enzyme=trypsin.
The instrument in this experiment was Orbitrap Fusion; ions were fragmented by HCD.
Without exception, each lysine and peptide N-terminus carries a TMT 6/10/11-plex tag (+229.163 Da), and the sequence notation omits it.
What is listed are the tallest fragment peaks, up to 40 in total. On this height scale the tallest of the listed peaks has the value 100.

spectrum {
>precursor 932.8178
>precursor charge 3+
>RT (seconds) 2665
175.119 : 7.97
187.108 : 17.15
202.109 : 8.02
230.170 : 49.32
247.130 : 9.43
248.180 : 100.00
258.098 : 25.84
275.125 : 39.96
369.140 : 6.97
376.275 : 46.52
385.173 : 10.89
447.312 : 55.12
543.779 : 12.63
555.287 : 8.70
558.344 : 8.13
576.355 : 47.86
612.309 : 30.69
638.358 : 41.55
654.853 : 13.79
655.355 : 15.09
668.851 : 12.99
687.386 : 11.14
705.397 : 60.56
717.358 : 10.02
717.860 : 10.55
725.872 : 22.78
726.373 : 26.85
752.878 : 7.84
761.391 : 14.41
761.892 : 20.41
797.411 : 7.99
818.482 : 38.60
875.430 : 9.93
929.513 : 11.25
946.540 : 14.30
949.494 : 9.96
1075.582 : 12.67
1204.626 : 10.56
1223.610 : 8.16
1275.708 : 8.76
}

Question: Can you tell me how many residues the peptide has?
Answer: Length: 20 residues.

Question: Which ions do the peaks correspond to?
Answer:
- 230.170: intact tag
- 376.275: y1
- 447.312: y2
- 555.287: b7²⁺
- 558.344: y3-H2O
- 576.355: y3
- 612.309: b8²⁺
- 668.851: b9²⁺
- 687.386: y4-H2O
- 705.397: y4
- 717.358: b10-NH3²⁺
- 717.860: b10-NH3²⁺ 13C
- 725.872: b10²⁺
- 726.373: b10²⁺ 13C
- 752.878: b11-NH3²⁺
- 761.391: b11²⁺
- 761.892: b11²⁺ 13C
- 818.482: y5
- 929.513: y6-NH3
- 946.540: y6
- 1075.582: y7
- 1204.626: y8
- 1223.610: b8

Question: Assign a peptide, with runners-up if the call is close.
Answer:
1. HHQTYVNNLNAAEEQLEEAK	confident, 99%